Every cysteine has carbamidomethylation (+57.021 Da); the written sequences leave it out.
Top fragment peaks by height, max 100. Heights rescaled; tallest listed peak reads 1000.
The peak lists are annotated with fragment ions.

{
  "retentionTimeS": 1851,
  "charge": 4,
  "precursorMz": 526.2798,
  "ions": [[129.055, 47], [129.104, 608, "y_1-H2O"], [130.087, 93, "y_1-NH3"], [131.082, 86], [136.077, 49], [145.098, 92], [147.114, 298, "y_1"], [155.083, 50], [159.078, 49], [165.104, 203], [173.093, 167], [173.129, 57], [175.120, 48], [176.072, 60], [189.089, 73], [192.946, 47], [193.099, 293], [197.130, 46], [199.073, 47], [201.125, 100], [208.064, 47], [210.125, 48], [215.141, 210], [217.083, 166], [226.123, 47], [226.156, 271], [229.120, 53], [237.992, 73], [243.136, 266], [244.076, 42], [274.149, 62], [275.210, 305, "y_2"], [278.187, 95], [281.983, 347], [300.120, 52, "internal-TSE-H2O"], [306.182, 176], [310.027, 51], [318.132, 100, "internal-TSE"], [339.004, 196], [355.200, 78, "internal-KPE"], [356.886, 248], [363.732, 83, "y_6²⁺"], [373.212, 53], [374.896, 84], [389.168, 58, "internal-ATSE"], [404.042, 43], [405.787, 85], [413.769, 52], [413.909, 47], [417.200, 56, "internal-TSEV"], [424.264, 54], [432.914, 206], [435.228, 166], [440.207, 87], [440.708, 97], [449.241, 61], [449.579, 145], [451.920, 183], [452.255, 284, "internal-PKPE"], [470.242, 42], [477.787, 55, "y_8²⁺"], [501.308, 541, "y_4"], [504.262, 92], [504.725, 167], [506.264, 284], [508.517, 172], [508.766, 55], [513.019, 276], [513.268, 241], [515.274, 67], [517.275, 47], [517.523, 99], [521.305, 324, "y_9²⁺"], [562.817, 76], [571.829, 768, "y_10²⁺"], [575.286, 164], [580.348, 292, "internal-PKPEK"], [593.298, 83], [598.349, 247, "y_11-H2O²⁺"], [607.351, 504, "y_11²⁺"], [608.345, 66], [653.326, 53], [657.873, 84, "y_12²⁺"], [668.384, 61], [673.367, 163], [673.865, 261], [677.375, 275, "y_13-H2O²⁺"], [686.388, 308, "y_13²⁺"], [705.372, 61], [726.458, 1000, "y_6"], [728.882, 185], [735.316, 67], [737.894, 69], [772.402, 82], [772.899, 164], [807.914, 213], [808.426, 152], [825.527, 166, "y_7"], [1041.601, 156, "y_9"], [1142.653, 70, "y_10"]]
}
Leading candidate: [Acetyl]-KLEASCGTATSEVPKPEKK
Posterior probability: 99%
Could also be: none found
Mods: acetylation on the N-terminus
Monoisotopic mass: 2101.0725 Da
Mass error: +8.3 ppm
Share of listed intensity explained: 44%
Bonds covered: 11 of 18
Source protein: Probable N-acetyltransferase 16 (NAT16, Q8N8M0)
Order not fixed by the main ion series: K1-C6, P14-K15, P16-E17

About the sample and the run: The sample was taken from Homo sapiens. Digested with trypsin. Fragmentation type: HCD.